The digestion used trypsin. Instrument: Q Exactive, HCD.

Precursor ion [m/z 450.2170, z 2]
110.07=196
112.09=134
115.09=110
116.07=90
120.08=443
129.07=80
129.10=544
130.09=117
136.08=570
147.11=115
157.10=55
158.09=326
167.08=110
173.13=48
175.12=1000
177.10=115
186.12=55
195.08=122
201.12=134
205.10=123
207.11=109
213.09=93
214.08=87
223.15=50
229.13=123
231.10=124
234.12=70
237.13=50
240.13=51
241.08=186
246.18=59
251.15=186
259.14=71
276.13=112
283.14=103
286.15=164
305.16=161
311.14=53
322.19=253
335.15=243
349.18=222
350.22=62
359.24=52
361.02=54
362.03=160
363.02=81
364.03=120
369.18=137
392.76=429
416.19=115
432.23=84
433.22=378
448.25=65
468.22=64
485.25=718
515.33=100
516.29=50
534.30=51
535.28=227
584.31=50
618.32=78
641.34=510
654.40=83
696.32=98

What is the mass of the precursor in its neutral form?
Subtract 1.00728 from the m/z and multiply the result by 2: 898.419 Da.

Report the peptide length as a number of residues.
It has 7 residues.

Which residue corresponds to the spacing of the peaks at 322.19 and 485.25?
Difference 163.06, in line with tyrosine (Y) (residue mass 163.06).

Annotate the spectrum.
175.12: y1 | 485.25: y3 | 136.08: immonium Y | 129.10: int(GV-CO) | 641.34: y5 | 120.08: immonium F | 158.09: y1-NH3 | 322.19: y2 | 241.08: b2-H2O | 305.16: y2-NH3 | 112.09: immonium R-NH3 | 231.10: a2 | 283.14: int(YF-CO) | 468.22: y3-NH3 | 157.10: int(GV) | 311.14: int(YF)

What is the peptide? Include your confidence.
EEGVYFR
Match probability: 0.99

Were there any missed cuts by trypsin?
The peptide contains none.

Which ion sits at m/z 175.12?
The peak at m/z 175.12 comes from y1, that is, the last residue (R), charge 1+.

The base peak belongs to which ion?
That peak, m/z 175.12, is y1: the last residue (R), charge 1+.